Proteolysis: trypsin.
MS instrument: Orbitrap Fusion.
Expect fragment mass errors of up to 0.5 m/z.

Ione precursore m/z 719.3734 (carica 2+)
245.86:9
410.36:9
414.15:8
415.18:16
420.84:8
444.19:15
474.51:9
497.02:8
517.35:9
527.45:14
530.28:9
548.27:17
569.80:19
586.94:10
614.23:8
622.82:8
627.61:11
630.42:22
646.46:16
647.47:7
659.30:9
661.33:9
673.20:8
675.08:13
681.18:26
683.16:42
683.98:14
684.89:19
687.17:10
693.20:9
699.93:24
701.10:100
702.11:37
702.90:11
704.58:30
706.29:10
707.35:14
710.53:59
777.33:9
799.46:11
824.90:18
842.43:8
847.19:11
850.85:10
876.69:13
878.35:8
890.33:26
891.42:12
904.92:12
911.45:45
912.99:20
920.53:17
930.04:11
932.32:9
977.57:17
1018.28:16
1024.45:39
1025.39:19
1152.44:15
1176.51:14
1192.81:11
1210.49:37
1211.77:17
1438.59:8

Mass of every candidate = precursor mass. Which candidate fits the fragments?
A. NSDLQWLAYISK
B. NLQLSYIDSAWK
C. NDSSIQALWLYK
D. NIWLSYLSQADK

Final answer: D, NIWLSYLSQADK. Count the b and y ions that match: 0 for A, 1 for B, 1 for C and 13 for D.

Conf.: almost certain
Explained peaks: 548.27 is y(5); 661.33 is y(6); 911.45 is y(8); 1024.45 is y(9); 1210.49 is y(10); 414.15 is b(3); 527.45 is b(4); 614.23 is b(5); 777.33 is b(6); 890.33 is b(7); 977.57 is b(8); 1176.51 is b(10); 444.19 is y(4)-17; 530.28 is y(5)-18; 710.53 is prec-18^2; 891.42 is b(7) iso1; 1025.39 is y(9) iso1